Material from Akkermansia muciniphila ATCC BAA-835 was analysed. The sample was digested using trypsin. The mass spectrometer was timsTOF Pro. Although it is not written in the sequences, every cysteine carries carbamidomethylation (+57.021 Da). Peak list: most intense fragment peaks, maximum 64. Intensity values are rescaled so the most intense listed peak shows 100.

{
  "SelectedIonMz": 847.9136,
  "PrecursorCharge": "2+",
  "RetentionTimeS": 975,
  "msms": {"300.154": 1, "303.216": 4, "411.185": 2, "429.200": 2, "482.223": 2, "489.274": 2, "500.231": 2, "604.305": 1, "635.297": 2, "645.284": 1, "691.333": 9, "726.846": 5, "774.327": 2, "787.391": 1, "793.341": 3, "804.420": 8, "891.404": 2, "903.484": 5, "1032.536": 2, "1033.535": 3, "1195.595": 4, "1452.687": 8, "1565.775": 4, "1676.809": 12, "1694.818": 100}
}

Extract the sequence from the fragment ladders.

At charge 2+, a precursor m/z of 847.9136 gives a neutral mass of 1693.813 Da.

y series, read from the C-terminus, beginning at water plus a proton (19.018):
y2 303.216: +284.198 = a gap (could be K + R, in either order)
y4 489.274: +186.058 = a gap (could be A + D, or E + G, in either order)
y5 604.305: +115.031 = D
y6 691.333: +87.028 = S
y7 804.420: +113.087 = L/I
y8 903.484: +99.064 = V
y9 1032.536: +129.052 = E
y10 1195.595: +163.059 = Y
y? 1452.687: +257.092 = a gap (could be C(+57.02) + P, or E + Q, in either order)
y? 1565.775: +113.088 = L/I
Gap from the last y ion to MH+: 129.04 = E

b ions in order from the N-terminus, measured from a proton (1.007):
b? 300.154: +299.147 = a gap (could be L/I + W, in either order)
b? 429.200: +129.046 = E
b? 500.231: +71.031 = A
b? 891.404: +391.173 = an unresolved gap

From b 300.154, y 1452.687 and the neutral mass: 57.01 = G

These steps get as far as ELGEAYEVLSD[186.058 Da][284.198 Da], leaving the gaps open. Each L may be isoleucine.

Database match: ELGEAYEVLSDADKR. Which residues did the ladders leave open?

- AD: calculated 186.064, observed 186.058
- KR: calculated 284.196, observed 284.198
Whole peptide: calculated 1693.816 Da, measured 1693.813.

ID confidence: firm
Labelled peaks:
m/z 300.154: b3
m/z 303.216: y2
m/z 411.185: b4-H2O
m/z 429.200: b4
m/z 482.223: b5-H2O
m/z 489.274: y4
m/z 500.231: b5
m/z 604.305: y5
m/z 645.284: b6-H2O
m/z 691.333: y6
m/z 726.846: y13²⁺
m/z 774.327: b7-H2O
m/z 787.391: y7-NH3
m/z 804.420: y7
m/z 891.404: b8
m/z 903.484: y8
m/z 1032.536: y9
m/z 1195.595: y10
m/z 1452.687: y13
m/z 1565.775: y14
m/z 1694.818: parent